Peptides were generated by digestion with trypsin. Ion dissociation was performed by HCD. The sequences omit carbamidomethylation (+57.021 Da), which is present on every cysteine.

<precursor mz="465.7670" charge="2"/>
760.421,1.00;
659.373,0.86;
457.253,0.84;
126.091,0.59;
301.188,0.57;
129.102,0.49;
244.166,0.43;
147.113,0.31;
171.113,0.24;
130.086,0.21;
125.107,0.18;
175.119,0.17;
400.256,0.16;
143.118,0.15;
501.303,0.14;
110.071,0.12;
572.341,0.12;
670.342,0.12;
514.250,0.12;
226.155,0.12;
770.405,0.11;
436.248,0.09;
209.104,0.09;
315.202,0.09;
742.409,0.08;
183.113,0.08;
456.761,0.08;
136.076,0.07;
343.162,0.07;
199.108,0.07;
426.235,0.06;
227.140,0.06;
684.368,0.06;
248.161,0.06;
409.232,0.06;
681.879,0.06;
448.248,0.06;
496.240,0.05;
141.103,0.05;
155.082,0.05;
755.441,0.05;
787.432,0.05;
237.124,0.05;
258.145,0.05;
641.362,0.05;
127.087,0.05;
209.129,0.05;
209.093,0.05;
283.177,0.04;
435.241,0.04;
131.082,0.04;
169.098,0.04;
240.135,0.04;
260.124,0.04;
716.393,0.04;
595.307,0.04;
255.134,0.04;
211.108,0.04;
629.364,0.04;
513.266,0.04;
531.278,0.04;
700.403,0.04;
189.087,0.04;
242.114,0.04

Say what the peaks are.
760.421 [y8]; 659.373 [y7]; 457.253 [p-NH3++]; 301.188 [y3]; 129.102 [y1-H2O]; 244.166 [y2]; 147.113 [y1]; 171.113 [b1]; 130.086 [y1-NH3]; 400.256 [y4]; 143.118 [a1]; 501.303 [y5]; 572.341 [y6]; 670.342 [b7-NH3]; 514.250 [b5-NH3]; 226.155 [y2-H2O]; 742.409 [y8-H2O]; 456.761 [p-H2O++]; 227.140 [y2-NH3]; 155.082 [int(GP)]; 258.145 [int(TVG)]; 641.362 [y7-H2O]; 127.087 [int(GP-CO)]; 283.177 [y3-H2O]; 240.135 [int(TVG-H2O)]; 260.124 [int(TSA)]; 255.134 [b2-NH3]; 513.266 [b5-H2O]; 531.278 [b5]; 189.087 [int(TS)]; 242.114 [int(TSA-H2O)]

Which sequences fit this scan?
[Acetyl]-KTSATVGPK (almost certain)

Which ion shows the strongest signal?
mz=760.421; ion=y8; description=the last 8 residues (TSATVGPK), charge 1+

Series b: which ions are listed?
b1 and b5.

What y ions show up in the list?
y1, y2, y3, y4, y5, y6, y7 and y8.